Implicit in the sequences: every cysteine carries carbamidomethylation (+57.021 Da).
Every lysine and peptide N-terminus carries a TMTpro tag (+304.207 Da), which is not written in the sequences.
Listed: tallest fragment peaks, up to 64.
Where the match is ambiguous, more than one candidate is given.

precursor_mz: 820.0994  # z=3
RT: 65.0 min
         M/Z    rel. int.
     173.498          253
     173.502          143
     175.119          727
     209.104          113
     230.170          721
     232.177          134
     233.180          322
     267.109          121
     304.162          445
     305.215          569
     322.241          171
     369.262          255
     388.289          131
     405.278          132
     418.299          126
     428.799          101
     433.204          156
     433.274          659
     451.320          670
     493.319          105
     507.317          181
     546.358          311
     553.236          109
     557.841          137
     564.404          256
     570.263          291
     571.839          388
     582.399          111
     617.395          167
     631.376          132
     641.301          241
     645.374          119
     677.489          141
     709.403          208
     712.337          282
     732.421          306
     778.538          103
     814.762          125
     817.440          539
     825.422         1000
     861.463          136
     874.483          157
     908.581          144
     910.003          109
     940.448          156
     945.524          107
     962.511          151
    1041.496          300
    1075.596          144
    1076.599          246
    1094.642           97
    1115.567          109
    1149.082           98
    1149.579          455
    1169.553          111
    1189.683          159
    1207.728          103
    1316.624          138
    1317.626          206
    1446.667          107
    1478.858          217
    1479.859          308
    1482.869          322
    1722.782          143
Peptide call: KFEEFQTDLAAHEER 0.99
Modified residues: only the fixed ones; Precursor mass error: -0.9 ppm; Matched intensity: 42%; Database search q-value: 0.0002; Precursor neutral mass: 2457.276 Da; Residues the ladder does not order: F2-E3
Matched peaks:
175.119 → y1
304.162 → y2
305.215 → cleaved tag
369.262 → b1^2
433.204 → y3
507.317 → b3^2
553.236 → y4-NH3
570.263 → y4
571.839 → b4^2
641.301 → y5
645.374 → b5^2
709.403 → b6^2
712.337 → y6
817.440 → b8^2
825.422 → y7
940.448 → y8
1041.496 → y9
1169.553 → y10
1316.624 → y11
1317.626 → y11 isotope

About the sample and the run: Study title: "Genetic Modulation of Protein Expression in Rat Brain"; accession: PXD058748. The sample under study is from Rattus norvegicus. The peptides come from proteins digested with trypsin. Fragment spectra were generated by HCD and measured on Orbitrap Fusion.